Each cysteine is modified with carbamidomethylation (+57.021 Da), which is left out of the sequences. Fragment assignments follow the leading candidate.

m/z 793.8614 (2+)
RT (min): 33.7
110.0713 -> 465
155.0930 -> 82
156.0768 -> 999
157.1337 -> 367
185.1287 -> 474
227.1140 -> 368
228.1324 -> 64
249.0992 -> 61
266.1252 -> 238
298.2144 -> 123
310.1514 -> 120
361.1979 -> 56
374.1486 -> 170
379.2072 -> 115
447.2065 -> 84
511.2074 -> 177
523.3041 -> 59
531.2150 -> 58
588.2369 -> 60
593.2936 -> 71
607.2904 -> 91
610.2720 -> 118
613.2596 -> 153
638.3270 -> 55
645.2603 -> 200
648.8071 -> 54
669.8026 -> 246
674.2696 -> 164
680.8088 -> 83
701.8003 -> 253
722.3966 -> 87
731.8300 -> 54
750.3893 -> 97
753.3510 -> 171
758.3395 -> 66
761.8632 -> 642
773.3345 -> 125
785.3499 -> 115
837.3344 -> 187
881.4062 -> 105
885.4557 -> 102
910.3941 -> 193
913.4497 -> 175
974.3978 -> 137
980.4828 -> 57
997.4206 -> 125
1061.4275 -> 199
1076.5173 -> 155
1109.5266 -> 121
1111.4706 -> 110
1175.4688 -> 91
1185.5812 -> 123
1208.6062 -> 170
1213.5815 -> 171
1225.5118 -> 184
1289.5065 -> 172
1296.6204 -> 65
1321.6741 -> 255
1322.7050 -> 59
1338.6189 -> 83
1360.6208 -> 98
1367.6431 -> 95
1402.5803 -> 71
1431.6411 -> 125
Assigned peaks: 156.0768 = y1 +H | 227.1140 = y2 +A | 374.1486 = y3 +M(ox) | 511.2074 = y4 +H | 674.2696 = y5 +Y | 837.3344 = y6 +Y | 974.3978 = y7 +H | 1061.4275 = y8 +S | 531.2150 = y8(2+) | 1175.4688 = y9 +N | 588.2369 = y9(2+) | 1289.5065 = y10 +N | 645.2603 = y10(2+) | 1402.5803 = y11 +L | 701.8003 = y11(2+) | 758.3395 = y12(2+) +L | 185.1287 = b2 +AL | 298.2144 = b3 +L | 750.3893 = b7 | 913.4497 = b8 +Y | 1076.5173 = b9 +Y | 1213.5815 = b10 +H | 607.2904 = b10(2+) | 1360.6208 = b11 +M(ox) | 680.8088 = b11(2+) | 1431.6411 = b12 +A | 310.1514 = y3-64 | 447.2065 = y4-64 | 610.2720 = y5-64 | 773.3345 = y6-64 | 910.3941 = y7-64 | 997.4206 = y8-64 | 1111.4706 = y9-64 | 1225.5118 = y10-64 | 613.2596 = y10-64(2+) | 669.8026 = y11-64(2+) | 1296.6204 = b11-64 | 1367.6431 = b12-64 | 157.1337 = a2 | 722.3966 = a7 | 885.4557 = a8 | 1185.5812 = a10 | 761.8632 = p-64(2+) | 785.3499 = p-17(2+) | 228.1324 = LN internal | 110.0713 = imm H
Plausible peptides:
1. ALLNNSHYYHM(ox)AH - 99%
Precursor mass error: -0.8 ppm
Share of listed intensity explained: 82%
Protein's organism: Homo sapiens
Measured neutral mass: 1585.708 Da
Stretches of unproven order: none

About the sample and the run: This sample is of Homo sapiens origin. The technique used to fragment the peptides was HCD.